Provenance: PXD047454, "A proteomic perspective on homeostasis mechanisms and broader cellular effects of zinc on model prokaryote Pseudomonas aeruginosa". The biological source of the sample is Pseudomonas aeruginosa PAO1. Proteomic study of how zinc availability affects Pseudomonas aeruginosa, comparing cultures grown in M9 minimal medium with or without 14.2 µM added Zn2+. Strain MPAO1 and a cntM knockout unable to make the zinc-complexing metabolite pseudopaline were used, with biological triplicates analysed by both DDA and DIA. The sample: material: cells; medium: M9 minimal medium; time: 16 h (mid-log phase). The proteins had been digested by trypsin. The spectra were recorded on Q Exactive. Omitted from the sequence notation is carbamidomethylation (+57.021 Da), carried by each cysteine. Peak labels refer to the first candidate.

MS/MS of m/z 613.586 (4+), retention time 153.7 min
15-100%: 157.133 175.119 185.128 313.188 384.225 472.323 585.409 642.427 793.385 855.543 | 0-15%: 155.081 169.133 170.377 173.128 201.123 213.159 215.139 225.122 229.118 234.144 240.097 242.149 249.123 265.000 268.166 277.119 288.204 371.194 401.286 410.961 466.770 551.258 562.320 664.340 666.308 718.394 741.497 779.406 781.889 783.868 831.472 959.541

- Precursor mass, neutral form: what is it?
  Applying (m/z − 1.00728) × 4 yields 2450.315 Da.

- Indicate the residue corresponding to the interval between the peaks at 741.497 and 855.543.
  A residue mass of 114.043, that of asparagine (N), matches the observed gap of 114.046.

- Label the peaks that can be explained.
  175.119 -> y1 +R, 288.204 -> y2 +L, 401.286 -> y3 +L, 472.323 -> y4 +A, 585.409 -> y5 +I, 642.427 -> y6 +G, 741.497 -> y7 +V, 855.543 -> y8 +N, 185.128 -> b2 +AL, 313.188 -> b3 +Q, 384.225 -> b4 +A, 157.133 -> a2, 242.149 -> internal LQ, 371.194 -> internal AIEG

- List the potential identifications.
  ALQAIEGLKGDNEEQNVGIALLR
P(correct): 0.99

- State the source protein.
  Chaperonin GroEL (groEL, P30718), residues 422 to 444.

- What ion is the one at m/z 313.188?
  What appears at m/z 313.188 is b3, namely the first 3 residues (ALQ), charge 1+.

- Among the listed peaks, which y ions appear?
  y1, y2, y3, y4, y5, y6, y7 and y8.

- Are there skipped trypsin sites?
  The missed-cleavage count is 1, with no cut after K9.